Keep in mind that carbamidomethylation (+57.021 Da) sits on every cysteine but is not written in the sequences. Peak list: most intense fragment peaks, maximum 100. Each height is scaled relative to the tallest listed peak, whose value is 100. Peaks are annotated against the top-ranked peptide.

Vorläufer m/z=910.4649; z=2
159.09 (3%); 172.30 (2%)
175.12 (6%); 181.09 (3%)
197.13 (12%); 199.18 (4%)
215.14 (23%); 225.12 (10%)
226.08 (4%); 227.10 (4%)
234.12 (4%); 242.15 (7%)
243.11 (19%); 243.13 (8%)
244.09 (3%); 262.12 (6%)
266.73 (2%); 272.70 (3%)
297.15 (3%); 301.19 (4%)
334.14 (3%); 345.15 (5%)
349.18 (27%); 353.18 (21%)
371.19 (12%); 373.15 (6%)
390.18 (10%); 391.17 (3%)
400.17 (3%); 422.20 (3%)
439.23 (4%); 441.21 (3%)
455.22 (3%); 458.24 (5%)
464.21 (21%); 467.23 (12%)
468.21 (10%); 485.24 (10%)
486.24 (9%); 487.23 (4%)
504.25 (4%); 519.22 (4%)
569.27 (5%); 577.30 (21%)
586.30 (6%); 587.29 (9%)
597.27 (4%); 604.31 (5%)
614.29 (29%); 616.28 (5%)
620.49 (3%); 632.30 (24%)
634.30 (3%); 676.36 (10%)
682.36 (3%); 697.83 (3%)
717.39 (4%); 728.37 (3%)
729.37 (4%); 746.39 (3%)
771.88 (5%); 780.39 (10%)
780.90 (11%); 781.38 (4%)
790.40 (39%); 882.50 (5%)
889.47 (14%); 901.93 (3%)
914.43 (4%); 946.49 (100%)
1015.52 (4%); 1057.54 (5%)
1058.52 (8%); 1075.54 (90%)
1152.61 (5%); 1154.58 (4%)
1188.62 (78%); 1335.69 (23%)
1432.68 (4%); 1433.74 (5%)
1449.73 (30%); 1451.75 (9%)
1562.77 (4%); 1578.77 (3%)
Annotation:
y1	175.12
a2	215.14
b2-H2O	225.12
internal NF-CO	234.12
internal IQ	242.15
internal QN	243.11
b2	243.13
internal NF	262.12
y3	349.18
b3-H2O	353.18
b3	371.19
internal QNF	390.18
y4	464.21
b4-H2O	467.23
b4	485.24
y5	577.30
y11-NH3++	586.30
a5	604.31
b5-H2O	614.29
b5	632.30
y6	676.36
b6-NH3	728.37
y14-H2O++	780.39
y14-H2O++ iso1	780.90
y7	790.40
y8	889.47
b8-NH3	914.43
y9	946.49
y10-NH3	1058.52
y10	1075.54
y11	1188.62
y12	1335.69
y13	1449.73
Proposed sequence: EIQNFLEGVNVIDSSR
Match confidence: 0.99
Elemental formula: C78H126N22O28 | Monoisotopic mass: 1818.9112 Da | Error: +2.2 ppm | Explained intensity: 76% | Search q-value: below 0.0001 | From protein: Glutamate racemase (murI, O66662) | Organism: Aquifex aeolicus | Order taken from the database: E1-I2

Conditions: Organism of origin: Aquifex aeolicus. Sample conditions: strain: VF5; material: cells; medium: SME mineral medium with H2/CO2 and thiosulfate; time: late exponential phase; extract: soluble fraction. For digestion, trypsin was used. Spectra were acquired by HCD fragmentation; the instrument was Q Exactive.